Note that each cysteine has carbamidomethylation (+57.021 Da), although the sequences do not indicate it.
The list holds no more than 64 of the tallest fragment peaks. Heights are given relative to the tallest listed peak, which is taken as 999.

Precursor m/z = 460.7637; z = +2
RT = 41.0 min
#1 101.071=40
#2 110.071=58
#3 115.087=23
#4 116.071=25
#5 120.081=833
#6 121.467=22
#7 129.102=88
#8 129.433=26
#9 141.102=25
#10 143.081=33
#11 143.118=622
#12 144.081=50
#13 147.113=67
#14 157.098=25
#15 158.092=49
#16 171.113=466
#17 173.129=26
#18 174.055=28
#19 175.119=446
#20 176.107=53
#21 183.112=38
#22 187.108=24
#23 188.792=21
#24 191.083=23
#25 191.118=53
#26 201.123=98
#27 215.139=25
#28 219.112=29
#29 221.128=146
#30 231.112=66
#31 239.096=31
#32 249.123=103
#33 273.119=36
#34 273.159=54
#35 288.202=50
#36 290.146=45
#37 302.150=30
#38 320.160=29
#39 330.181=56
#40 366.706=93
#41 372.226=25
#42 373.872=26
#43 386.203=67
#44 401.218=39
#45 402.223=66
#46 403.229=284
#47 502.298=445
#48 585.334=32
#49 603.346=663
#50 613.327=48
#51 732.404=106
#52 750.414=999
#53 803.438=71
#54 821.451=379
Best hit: VAFTVLDR, probability 0.99
Chemical formula: C42H69N11O12 | Source protein: ESX-3 secretion system protein EccC3 (eccC3, P9WNA9) | Position in protein: 1133-1140 | Organism: Mycobacterium tuberculosis | Neutral mass: 919.513 Da | Order not shown by the fragments: none
Peak labels:
- 120.08: imm F
- 143.12: a(2)
- 158.09: y(1)-NH3
- 171.11: b(2)
- 173.13: TV-CO internal
- 175.12: y(1)
- 183.11: TV-H2O internal
- 191.12: AF-CO internal
- 201.12: TV internal
- 219.11: AF internal
- 221.13: FT-CO internal
- 231.11: FT-H2O internal
- 249.12: FT internal
- 273.12: y(2)-NH3
- 290.15: y(2)
- 302.15: AFT-H2O internal
- 320.16: AFT internal
- 366.71: y(6)-H2O++
- 386.20: y(3)-NH3
- 401.22: b(4)-H2O
- 402.22: y(7)-H2O++
- 403.23: y(3)
- 502.30: y(4)
- 585.33: y(5)-H2O
- 603.35: y(5)
- 732.40: y(6)-H2O
- 750.41: y(6)
- 803.44: y(7)-H2O
- 821.45: y(7)

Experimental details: Organisms in this study: Homo sapiens and Mycobacterium tuberculosis H37Rv. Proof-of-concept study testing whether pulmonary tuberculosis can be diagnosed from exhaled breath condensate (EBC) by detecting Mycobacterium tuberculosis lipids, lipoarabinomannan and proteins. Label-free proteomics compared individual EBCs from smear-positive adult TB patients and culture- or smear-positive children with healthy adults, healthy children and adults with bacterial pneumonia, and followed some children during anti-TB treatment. Sample conditions: material: exhaled breath condensate; extract: total protein, trypsin digest. The digest was prepared with trypsin. The measurements were made on Q Exactive HF-X.